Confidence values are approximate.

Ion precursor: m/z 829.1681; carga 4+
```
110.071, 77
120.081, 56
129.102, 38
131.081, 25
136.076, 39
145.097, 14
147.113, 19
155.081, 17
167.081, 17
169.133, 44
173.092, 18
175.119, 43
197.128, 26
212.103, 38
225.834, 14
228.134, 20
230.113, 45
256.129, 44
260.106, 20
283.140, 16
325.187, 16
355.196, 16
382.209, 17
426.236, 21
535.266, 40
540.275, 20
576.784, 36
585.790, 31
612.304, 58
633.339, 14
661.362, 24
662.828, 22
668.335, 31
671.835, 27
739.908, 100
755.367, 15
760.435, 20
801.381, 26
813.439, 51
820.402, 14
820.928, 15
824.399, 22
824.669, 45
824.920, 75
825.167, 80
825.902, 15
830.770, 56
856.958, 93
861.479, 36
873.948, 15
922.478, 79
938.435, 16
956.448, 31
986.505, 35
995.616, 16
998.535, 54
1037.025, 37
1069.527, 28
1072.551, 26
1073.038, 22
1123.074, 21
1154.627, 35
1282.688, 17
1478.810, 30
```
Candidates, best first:
- (+57.02)-TPVANQSSNLTATQMSFPVQGVHTVAQTVSR	very low, 35%
Marked peaks:
ion	m/z
immonium H	110.071
immonium F	120.081
a1+	131.081
int. TA-CO	145.097
int. TA-H2O	155.081
int. PV-CO	169.133
int. TA	173.092
y1+	175.119
int. PV	197.128
int. TQ-H2O	212.103
a2+	228.134
int. TQ	230.113
b2+	256.129
int. QM	260.106
int. PVQ	325.187
b3+	355.196
int. PVAN	382.209
b4+	426.236
b5+	540.275
y12-NH3++	633.339
y6+	661.362
b6+	668.335
y14++	739.908
b7+	755.367
y7+	760.435
y15++	813.439
precursor-H2O++++	824.669
precursor-NH3++++	824.920
precursor-NH3++++ isotope	825.167
y16++	856.958
y8+	861.479
y17++	922.478
b9-H2O+	938.435
b9+	956.448
y18++	986.505
y9+	998.535
y19++	1037.025
b10+	1069.527
y20++	1072.551
y21++	1123.074
y11+	1154.627
y12+	1282.688
y14+	1478.810

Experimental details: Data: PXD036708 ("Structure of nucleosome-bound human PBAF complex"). Sample species: Homo sapiens. The sample: strain: Expi293F; material: purified recombinant PBAF complex bound to acetylated nucleosome; treatment: DSS cross-linking with ADP-BeF3. Proteins were cut into peptides with trypsin. Run on Q Exactive, fragmented with HCD.